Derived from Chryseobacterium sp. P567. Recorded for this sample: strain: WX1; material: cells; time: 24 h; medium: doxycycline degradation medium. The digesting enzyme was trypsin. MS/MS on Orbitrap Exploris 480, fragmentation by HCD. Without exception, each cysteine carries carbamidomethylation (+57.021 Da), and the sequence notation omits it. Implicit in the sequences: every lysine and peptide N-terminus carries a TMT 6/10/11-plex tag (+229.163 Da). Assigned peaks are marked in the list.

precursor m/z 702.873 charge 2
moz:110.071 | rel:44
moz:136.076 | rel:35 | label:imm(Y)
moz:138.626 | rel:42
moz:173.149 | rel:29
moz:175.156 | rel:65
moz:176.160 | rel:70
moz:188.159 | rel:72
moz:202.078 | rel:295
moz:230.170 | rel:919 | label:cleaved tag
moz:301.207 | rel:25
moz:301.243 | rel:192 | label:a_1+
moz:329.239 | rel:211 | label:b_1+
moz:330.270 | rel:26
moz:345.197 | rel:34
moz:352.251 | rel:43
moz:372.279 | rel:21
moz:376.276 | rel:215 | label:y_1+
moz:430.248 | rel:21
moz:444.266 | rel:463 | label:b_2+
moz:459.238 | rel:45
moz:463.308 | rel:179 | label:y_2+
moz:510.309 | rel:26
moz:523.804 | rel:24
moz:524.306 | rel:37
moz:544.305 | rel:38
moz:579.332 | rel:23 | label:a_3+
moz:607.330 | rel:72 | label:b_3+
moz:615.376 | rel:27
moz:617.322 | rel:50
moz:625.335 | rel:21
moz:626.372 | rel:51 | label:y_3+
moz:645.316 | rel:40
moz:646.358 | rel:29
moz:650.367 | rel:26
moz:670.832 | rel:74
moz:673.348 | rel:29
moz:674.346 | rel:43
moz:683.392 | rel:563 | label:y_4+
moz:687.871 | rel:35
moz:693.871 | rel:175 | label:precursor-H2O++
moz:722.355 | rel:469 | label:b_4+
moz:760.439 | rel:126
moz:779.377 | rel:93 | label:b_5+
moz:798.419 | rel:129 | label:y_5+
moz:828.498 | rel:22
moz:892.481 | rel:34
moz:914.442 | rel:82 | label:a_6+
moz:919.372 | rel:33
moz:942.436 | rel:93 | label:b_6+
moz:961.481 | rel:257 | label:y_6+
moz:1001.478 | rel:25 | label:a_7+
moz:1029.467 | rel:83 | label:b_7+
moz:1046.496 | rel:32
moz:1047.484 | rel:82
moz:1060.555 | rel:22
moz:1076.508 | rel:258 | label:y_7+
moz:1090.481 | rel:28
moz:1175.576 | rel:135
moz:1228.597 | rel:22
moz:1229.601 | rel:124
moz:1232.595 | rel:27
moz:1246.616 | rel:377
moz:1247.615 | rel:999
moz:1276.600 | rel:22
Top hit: VDYN[Deamidated]GYSK [high, 99%]
PTMs: deamidation on N4
Elemental formula: C58[13C]8H99N11[15N]2O20
Precursor neutral mass: 1403.731 Da
Order not shown by the fragments: none